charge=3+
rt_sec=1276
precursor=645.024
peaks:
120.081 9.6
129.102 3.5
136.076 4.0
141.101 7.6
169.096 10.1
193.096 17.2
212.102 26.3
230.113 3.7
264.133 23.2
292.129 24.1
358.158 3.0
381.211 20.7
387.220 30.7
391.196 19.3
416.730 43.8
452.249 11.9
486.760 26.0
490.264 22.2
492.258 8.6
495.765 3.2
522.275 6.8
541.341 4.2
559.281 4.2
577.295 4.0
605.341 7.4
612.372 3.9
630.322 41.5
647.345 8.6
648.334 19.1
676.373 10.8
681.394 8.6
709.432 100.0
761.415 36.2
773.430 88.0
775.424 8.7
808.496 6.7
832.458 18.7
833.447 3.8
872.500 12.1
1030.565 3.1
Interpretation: [+57.0215]-YAVVSALAASAVPALVM[+15.9949]AR [70%]
Precursor neutral mass: 1932.050 Da
Ions assigned: 492.258 [y4], 605.341 [y5], 676.373 [y6], 773.430 [y7], 387.220 [y7++], 872.500 [y8], 1030.565 [y10], 292.129 [b2], 391.196 [b3], 490.264 [b4], 577.295 [b5], 648.334 [b6], 761.415 [b7], 832.458 [b8], 541.341 [y5-CH4SO], 709.432 [y7-CH4SO], 808.496 [y8-CH4SO], 559.281 [b5-H2O], 630.322 [b6-H2O], 193.096 [a1], 264.133 [a2], 141.101 [internal PA-CO], 169.096 [internal PA], 212.102 [internal AAS-H2O], 230.113 [internal AAS], 136.076 [imm(Y)]

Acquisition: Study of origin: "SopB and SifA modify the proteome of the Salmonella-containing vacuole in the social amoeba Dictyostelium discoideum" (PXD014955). Organisms in this study: Dictyostelium discoideum and Salmonella enterica subsp. enterica serovar Typhimurium str. 14028S. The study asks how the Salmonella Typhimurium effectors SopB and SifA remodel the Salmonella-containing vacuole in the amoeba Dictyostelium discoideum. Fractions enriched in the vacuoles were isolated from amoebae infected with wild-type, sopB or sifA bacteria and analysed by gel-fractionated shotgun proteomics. Vacuole-enriched fractions run on NuPAGE 4-12% gel, each lane cut into 10 slices, reduced, alkylated, in-gel trypsin digestion, C18 desalting; nano-LC (EASY-nLC 1000, 15 cm C18, 30 min gradient) on Q Exactive Plus, DDA top-10 HCD. Sample details: fraction: gel slice 7. Cleavage enzyme: trypsin. Fragmentation was done with HCD.